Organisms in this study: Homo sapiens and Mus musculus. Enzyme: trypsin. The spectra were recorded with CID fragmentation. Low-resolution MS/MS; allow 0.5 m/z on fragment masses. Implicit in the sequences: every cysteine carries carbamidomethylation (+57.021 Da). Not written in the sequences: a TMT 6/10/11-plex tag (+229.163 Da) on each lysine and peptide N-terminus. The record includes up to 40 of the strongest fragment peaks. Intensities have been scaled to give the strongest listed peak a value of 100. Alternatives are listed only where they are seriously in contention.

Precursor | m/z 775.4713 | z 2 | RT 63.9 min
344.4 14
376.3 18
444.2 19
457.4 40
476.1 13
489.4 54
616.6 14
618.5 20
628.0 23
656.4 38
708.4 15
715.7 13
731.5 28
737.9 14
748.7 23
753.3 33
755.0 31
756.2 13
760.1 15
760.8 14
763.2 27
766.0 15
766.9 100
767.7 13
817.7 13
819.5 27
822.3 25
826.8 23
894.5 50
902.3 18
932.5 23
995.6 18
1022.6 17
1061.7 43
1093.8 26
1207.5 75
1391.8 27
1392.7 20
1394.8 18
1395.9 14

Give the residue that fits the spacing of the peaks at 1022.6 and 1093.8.
The match is alanine (A): gap 71.2, residue mass 71.0.

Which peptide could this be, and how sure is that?
1. INAQYLELK	0.99

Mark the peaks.
376.3,y1
489.4,y2
618.5,y3
731.5,y4
894.5,y5
1022.6,y6
1093.8,y7
1207.5,y8
457.4,b2
656.4,b4
819.5,b5
932.5,b6
1061.7,b7
766.9,prec-H2O++

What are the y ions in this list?
y1, y2, y3, y4, y5, y6, y7 and y8.

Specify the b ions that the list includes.
b2, b4, b5, b6 and b7.

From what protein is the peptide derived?
HAUS augmin-like complex subunit 4 (Haus4, Q8BFT2, Mus musculus), residues 263 to 271.

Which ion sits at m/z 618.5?
Peak at m/z 618.5, assigned y3: the last 3 residues (ELK), charge 1+.